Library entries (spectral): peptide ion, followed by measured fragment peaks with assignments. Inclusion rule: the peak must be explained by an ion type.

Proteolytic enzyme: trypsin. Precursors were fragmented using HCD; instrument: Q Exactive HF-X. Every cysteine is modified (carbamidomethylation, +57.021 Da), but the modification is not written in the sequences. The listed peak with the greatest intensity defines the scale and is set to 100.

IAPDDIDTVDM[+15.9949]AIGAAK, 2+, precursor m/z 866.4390
	picco 129.104: 15.16 <y1-H2O>
	picco 130.088: 7.60 <y1-NH3>
	picco 147.115: 20.89 <y1>
	picco 157.136: 22.86 <a2>
	picco 185.095: 9.54 <int. PD-CO>
	picco 185.131: 21.50 <b2>
	picco 200.142: 9.42 <y2-H2O>
	picco 213.090: 33.96 <int. PD>
	picco 218.153: 22.39 <y2>
	picco 289.191: 8.15 <y3>
	picco 328.119: 100.00 <int. PDD>
	picco 346.213: 55.86 <y4>
	picco 399.157: 7.14 <int. APDD>
	picco 441.204: 34.45 <int. PDDI>
	picco 459.299: 12.65 <y5>
	picco 484.245: 5.31 <a5>
	picco 494.232: 5.36 <b5-H2O>
	picco 512.242: 10.69 <b5>
	picco 530.339: 9.28 <y6>
	picco 556.233: 44.82 <int. PDDID>
	picco 657.280: 7.21 <int. PDDIDT>
	picco 677.375: 13.43 <y7>
	picco 728.406: 13.11 <y8-CH4SO>
	picco 742.378: 25.12 <y15-CH4SO^2>
	picco 765.374: 16.92 <y15-H2O^2>
	picco 774.377: 99.22 <y15^2>
	picco 777.896: 5.17 <y16-CH4SO^2>
	picco 792.404: 39.31 <y8>
	picco 809.896: 15.83 <y16^2>
	picco 891.473: 20.61 <y9>
	picco 928.522: 9.62 <y10-CH4SO>
	picco 992.522: 32.01 <y10>
	picco 1043.554: 19.48 <y11-CH4SO>
	picco 1107.550: 61.96 <y11>
	picco 1202.547: 5.00 <b11>
	picco 1220.636: 14.20 <y12>
	picco 1335.661: 11.40 <y13>
	picco 1450.693: 8.73 <y14>
	picco 1547.742: 8.75 <y15>
Est. probability: 99%

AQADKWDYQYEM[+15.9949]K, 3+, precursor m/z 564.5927
	picco 101.073: 10.36 <imm. Q>
	picco 129.104: 100.00 <y1-H2O>
	picco 130.088: 17.69 <y1-NH3>
	picco 136.078: 52.15 <imm. Y>
	picco 147.115: 37.42 <y1>
	picco 159.094: 7.08 <imm. W>
	picco 183.079: 47.57 <b2-NH3>
	picco 200.106: 58.07 <b2>
	picco 230.154: 13.76 <y2-CH4SO>
	picco 294.153: 26.93 <y2>
	picco 315.172: 8.06 <int. ADK>
	picco 405.188: 10.13 <y3-H2O>
	picco 423.199: 8.40 <y3>
	picco 501.257: 8.33 <int. ADKW>
	picco 522.264: 16.79 <y4-CH4SO>
	picco 586.262: 29.70 <y4>
	picco 653.803: 10.34 <y9^2>
	picco 697.298: 9.76 <y5-NH3>
	picco 714.319: 9.34 <y5>
	picco 714.833: 21.84 <y11-CH4SO^2>
	picco 746.836: 25.68 <y11^2>
	picco 802.346: 13.63 <y12-NH3^2>
	picco 813.391: 7.38 <y6-CH4SO>
	picco 877.389: 12.16 <y6>
	picco 928.418: 12.03 <y7-CH4SO>
	picco 992.415: 18.64 <y7>
	picco 1114.503: 11.85 <y8-CH4SO>
	picco 1178.496: 16.61 <y8>
Est. probability: 99%

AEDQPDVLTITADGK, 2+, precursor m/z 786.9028
	picco 101.073: 7.28 <imm. Q>
	picco 102.057: 4.46 <imm. E>
	picco 129.104: 4.24 <y1-H2O>
	picco 173.095: 32.49 <a2>
	picco 201.090: 67.62 <b2>
	picco 204.137: 12.45 <y2>
	picco 213.090: 5.36 <int. PD>
	picco 244.096: 32.85 <int. DQ>
	picco 312.160: 10.21 <int. PDV>
	picco 316.119: 28.49 <b3>
	picco 319.166: 8.24 <y3>
	picco 355.129: 5.70 <int. EDQ-H2O>
	picco 373.140: 4.96 <int. EDQ>
	picco 390.204: 8.34 <y4>
	picco 416.183: 4.03 <a4>
	picco 425.247: 4.75 <int. PDVL>
	picco 426.166: 3.94 <b4-H2O>
	picco 444.178: 15.76 <b4>
	picco 491.253: 30.98 <y5>
	picco 526.295: 4.04 <int. PDVLT>
	picco 565.317: 16.33 <y11^2>
	picco 604.339: 12.08 <y6>
	picco 620.341: 9.81 <y12-H2O^2>
	picco 705.388: 25.54 <y7>
	picco 818.474: 26.56 <y8>
	picco 917.543: 9.43 <y9>
	picco 1032.573: 9.25 <y10>
	picco 1111.620: 4.65 <y11-H2O>
	picco 1129.626: 100.00 <y11>
	picco 1372.712: 4.20 <y13>
Est. probability: 99%

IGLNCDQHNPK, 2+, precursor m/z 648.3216
	picco 129.104: 34.90 <y1-H2O>
	picco 130.088: 12.46 <y1-NH3>
	picco 143.120: 16.62 <a2>
	picco 147.115: 31.98 <y1>
	picco 171.116: 26.31 <b2>
	picco 226.158: 13.58 <y2-H2O>
	picco 244.169: 100.00 <y2>
	picco 285.160: 8.53 <int. GLN>
	picco 358.214: 35.68 <y3>
	picco 398.246: 10.40 <b4>
	picco 498.211: 11.81 <y8-NH3^2>
	picco 506.725: 59.72 <y8^2>
	picco 563.268: 46.48 <y9^2>
	picco 583.268: 13.37 <y10-NH3^2>
	picco 591.778: 83.70 <y10^2>
	picco 606.310: 8.28 <y5-NH3>
	picco 623.335: 14.15 <y5>
	picco 639.813: 33.93 <precursor-NH3^2>
	picco 738.366: 22.56 <y6>
	picco 784.337: 18.82 <b7-NH3>
	picco 898.397: 34.31 <y7>
	picco 995.409: 9.55 <y8-NH3>
	picco 1012.438: 48.05 <y8>
	picco 1052.472: 28.23 <b9>
	picco 1182.543: 12.90 <y10>
Est. probability: 99%

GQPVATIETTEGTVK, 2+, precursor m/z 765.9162
	picco 129.104: 8.14 <y1-H2O>
	picco 147.115: 9.28 <y1>
	picco 169.063: 31.35 <b2-NH3>
	picco 169.136: 69.97 <int. PV-CO>
	picco 186.090: 63.18 <b2>
	picco 197.131: 57.62 <int. PV>
	picco 246.185: 3.87 <y2>
	picco 268.169: 42.16 <int. PVA>
	picco 283.144: 9.77 <b3>
	picco 347.236: 3.15 <y3>
	picco 354.221: 3.89 <a4>
	picco 369.218: 17.63 <int. PVAT>
	picco 382.215: 9.79 <b4>
	picco 404.257: 10.45 <y4>
	picco 425.257: 3.40 <a5>
	picco 436.225: 3.22 <b5-NH3>
	picco 453.252: 10.88 <b5>
	picco 482.304: 6.57 <int. PVATI>
	picco 533.305: 5.87 <y5>
	picco 554.303: 3.03 <b6>
	picco 566.304: 3.26 <y11-H2O^2>
	picco 611.352: 4.56 <int. PVATIE>
	picco 634.349: 9.36 <y6>
	picco 649.378: 4.61 <b7-H2O>
	picco 664.369: 30.66 <y13-H2O^2>
	picco 673.374: 100.00 <y13^2>
	picco 735.400: 17.14 <y7>
	picco 846.434: 3.16 <y8-H2O>
	picco 864.444: 51.66 <y8>
	picco 977.529: 32.18 <y9>
	picco 1078.579: 51.12 <y10>
	picco 1131.605: 7.31 <y11-H2O>
	picco 1149.617: 80.76 <y11>
	picco 1248.685: 10.66 <y12>
	picco 1327.727: 3.65 <y13-H2O>
	picco 1345.740: 48.75 <y13>
Est. probability: 99%